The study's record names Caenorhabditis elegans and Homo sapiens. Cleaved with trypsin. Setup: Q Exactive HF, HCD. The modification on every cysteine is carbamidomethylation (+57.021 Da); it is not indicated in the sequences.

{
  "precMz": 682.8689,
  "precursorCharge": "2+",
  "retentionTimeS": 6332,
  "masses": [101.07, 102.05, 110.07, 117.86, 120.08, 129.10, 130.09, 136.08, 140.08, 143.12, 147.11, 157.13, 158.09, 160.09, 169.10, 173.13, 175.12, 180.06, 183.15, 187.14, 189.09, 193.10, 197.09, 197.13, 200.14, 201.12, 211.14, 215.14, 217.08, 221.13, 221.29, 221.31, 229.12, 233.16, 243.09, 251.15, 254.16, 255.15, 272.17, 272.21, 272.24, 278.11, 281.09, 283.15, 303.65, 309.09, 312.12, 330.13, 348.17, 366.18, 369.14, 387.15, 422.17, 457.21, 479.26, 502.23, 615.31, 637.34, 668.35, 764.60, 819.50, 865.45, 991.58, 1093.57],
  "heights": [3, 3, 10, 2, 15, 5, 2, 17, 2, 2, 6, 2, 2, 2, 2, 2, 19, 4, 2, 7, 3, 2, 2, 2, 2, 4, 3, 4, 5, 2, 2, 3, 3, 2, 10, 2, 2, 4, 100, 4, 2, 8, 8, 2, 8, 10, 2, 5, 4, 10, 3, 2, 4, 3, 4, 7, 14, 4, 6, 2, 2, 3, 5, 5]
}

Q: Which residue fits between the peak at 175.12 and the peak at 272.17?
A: A difference of 97.05 is observed; it matches proline (P), residue mass 97.05.

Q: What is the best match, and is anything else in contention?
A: {"(pyro)-QIYNLIHLDPR": "almost certain, 99%"}

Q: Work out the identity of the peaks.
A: immonium Q 101.07, immonium H 110.07, immonium Y 136.08, y1-NH3 158.09, y1 175.12, a2 197.13, internal LD-CO 201.12, internal LD 229.12, internal IH 251.15, y2-H2O 254.16, y2-NH3 255.15, y2 272.17, internal YN 278.11, internal HLD 366.18, internal IHLD 479.26, b4 502.23, b5 615.31, y5 637.34, b7 865.45, b9 1093.57

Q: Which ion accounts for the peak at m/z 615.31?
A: The identity of the m/z 615.31 peak is b5: the first 5 residues (QIYNL), charge 1+.

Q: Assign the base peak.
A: The ion y2 accounts for m/z 272.17: the last 2 residues (PR), charge 1+.